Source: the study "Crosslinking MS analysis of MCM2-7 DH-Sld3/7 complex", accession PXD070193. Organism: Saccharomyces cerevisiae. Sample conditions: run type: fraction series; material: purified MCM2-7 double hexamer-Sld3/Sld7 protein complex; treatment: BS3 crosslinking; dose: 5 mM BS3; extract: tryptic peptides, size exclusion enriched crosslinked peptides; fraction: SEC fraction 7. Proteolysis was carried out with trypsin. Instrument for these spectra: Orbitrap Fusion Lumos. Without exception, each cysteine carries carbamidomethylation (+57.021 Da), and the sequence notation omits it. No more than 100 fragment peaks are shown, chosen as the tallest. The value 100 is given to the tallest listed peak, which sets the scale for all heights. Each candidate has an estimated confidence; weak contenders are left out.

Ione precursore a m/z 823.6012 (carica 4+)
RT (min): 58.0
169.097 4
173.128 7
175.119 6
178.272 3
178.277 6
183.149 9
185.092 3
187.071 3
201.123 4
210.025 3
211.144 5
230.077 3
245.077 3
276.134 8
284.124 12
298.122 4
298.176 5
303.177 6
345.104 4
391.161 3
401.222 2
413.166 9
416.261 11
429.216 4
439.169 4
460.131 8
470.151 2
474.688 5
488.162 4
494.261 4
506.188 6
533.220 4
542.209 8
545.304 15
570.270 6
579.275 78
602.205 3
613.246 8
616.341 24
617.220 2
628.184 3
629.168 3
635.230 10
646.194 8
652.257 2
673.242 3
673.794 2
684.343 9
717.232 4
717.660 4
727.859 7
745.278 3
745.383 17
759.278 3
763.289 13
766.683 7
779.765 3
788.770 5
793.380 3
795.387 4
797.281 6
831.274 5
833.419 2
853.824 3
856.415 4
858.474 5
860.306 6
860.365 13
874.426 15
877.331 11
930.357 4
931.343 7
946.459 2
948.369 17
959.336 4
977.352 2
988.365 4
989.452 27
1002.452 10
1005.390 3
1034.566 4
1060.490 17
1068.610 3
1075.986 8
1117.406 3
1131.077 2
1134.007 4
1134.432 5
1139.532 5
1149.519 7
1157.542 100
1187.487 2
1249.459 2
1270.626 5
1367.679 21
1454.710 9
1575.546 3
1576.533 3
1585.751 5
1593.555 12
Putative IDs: {"FQDDEQNAGEDDNDIMSPLPADEEAELQR": 0.99}
Modifications: none
Formula: C134H203N37O58S
Mass error: -1.1 ppm
Bond coverage: 25 of 28
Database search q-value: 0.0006
Organism: Saccharomyces cerevisiae
Measured neutral mass: 3290.376 Da
Residues whose order the peaks leave open: F1-Q2, D12-D14
Fragment assignments: y1 (175.12), y2 (303.18), y3 (416.26), y4 (545.30), y5 (616.34), y6 (745.38), y7 (874.43), y8 (989.45), y9 (1060.49), y10 (1157.54), y10 2+ (579.28), y11 (1270.63), y12 (1367.68), y12 2+ (684.34), y13 (1454.71), y13 2+ (727.86), y14 (1585.75), y14 2+ (793.38), b2 (276.13), b3 (391.16), b4 (506.19), b5 (635.23), b6 (763.29), b7 (877.33), b8 (948.37), b9 (1005.39), b10 (1134.43), b11 (1249.46), b14 (1593.56), y7-H2O (856.42), y10-H2O (1139.53), y10-H2O 2+ (570.27), b5-H2O (617.22), b6-H2O (745.28), b7-NH3 (860.31), b8-H2O (930.36), b8-NH3 (931.34), b9-NH3 (988.37), b10-NH3 (1117.41), b14-H2O (1575.55), b14-NH3 (1576.53), int. PA (169.10), int. PL-CO (183.15), int. SP (185.09), int. GE (187.07), int. PL (211.14), int. DN (230.08), int. DE (245.08), int. PAD (284.12), int. SPL (298.18), int. DDN (345.10), int. PADE (413.17), int. IMSP (429.22), int. DDND (460.13), int. QDDE (488.16), int. PLPAD (494.26), int. PADEE (542.21), int. PADEEA (613.25)